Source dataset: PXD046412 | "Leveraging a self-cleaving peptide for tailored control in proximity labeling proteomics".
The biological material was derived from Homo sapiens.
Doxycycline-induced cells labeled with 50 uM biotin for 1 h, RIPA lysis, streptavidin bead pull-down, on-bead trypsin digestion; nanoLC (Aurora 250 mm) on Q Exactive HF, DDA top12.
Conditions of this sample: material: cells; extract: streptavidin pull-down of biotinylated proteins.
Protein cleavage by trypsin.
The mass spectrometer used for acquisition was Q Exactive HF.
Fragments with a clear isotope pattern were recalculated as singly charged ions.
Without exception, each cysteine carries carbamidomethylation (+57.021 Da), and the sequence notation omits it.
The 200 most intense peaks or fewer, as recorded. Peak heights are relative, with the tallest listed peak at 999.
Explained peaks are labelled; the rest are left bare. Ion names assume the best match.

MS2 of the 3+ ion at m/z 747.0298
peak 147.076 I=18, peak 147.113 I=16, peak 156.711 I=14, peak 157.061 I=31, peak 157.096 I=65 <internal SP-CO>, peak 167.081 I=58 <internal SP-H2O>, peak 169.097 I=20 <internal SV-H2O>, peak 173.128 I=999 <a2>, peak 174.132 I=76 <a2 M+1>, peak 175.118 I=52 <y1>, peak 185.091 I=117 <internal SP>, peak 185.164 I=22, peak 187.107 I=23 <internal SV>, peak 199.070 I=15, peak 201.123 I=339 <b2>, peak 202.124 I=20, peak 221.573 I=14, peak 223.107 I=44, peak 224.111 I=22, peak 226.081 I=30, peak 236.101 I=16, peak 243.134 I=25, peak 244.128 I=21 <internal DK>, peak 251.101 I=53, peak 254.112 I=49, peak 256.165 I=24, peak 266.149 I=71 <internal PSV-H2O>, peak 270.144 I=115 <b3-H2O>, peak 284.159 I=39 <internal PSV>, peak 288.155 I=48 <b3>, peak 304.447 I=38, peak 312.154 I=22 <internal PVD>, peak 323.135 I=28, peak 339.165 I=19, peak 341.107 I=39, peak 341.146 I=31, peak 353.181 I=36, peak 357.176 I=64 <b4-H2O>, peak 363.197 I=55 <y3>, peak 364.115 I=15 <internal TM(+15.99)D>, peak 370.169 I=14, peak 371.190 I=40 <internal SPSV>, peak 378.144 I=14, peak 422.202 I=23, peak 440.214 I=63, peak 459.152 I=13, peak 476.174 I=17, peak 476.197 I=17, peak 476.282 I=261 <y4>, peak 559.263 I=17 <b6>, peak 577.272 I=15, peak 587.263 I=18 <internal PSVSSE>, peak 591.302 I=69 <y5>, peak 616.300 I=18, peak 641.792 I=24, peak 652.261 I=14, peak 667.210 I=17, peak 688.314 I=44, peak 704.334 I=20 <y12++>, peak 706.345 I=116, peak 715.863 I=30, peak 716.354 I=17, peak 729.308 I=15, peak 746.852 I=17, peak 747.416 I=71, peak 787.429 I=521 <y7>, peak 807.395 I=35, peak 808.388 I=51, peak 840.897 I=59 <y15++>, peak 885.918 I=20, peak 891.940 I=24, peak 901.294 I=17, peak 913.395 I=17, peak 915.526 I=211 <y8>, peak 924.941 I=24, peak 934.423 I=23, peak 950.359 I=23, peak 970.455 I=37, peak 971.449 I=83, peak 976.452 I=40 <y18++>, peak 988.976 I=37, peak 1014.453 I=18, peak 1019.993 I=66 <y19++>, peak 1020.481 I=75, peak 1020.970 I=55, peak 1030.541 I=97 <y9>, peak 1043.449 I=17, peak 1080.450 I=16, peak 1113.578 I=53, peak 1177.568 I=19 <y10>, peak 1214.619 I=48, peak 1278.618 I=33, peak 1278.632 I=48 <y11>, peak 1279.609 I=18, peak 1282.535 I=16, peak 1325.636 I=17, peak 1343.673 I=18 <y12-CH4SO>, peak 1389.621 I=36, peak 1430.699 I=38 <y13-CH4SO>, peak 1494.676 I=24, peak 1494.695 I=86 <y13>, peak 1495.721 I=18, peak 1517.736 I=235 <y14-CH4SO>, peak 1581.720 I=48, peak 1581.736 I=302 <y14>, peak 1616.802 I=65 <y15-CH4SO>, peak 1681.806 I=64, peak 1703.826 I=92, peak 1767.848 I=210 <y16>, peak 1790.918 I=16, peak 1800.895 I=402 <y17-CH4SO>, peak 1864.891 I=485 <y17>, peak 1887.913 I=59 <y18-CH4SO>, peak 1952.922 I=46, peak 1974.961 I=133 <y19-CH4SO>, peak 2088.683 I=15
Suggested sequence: SISSPSVSSETM(+15.99)DKPVDLSTR (confidence 99%)
Modified residues: oxidation on M12
Formula: C91H155N25O38S
Intensity explained: 72%
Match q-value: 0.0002
Source protein: E3 SUMO-protein ligase RanBP2 (RANBP2, P49792)
Residues: 2802-2822
Organism: Homo sapiens
Precursor neutral mass: 2238.068 Da